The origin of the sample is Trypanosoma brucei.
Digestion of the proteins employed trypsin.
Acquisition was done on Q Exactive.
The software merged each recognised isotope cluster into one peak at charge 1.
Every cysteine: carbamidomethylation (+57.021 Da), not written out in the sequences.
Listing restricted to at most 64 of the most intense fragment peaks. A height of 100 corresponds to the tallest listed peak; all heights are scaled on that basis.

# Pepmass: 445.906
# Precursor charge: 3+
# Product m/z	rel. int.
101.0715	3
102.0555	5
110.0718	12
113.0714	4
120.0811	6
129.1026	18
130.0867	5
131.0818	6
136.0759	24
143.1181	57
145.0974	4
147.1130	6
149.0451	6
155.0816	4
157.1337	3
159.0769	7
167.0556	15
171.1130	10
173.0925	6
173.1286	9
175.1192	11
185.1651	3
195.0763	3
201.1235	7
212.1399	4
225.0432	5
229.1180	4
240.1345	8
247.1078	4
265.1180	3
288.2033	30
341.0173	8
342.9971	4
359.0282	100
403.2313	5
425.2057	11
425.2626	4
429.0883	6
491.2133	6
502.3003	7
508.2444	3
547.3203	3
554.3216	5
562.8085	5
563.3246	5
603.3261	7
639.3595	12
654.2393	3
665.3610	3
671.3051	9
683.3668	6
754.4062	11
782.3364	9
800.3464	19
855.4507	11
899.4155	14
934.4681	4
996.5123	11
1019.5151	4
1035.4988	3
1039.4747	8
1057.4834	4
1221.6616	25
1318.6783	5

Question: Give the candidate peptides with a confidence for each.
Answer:
1. NPKDELHVDLR 0.99

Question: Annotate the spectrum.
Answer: 102.0555 -> E immonium; 110.0718 -> H immonium; 175.1192 -> y1; 195.0763 -> b2-NH3; 288.2033 -> y2; 403.2313 -> y3; 502.3003 -> y4; 562.8085 -> y9²⁺; 639.3595 -> y5; 996.5123 -> y8; 1221.6616 -> y10

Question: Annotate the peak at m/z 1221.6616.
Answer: At m/z 1221.6616: y10, corresponding to the last 10 residues (PKDELHVDLR), charge 1+.

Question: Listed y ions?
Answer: y1, y2, y3, y4, y5, y8, y9 and y10.

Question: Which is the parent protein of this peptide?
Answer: Rib72 protein-like protein (Tb10.6k15.2920, Q38AJ5), residues 202 to 212.

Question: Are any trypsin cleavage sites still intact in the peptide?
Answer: Number missed: 1, directly after K3.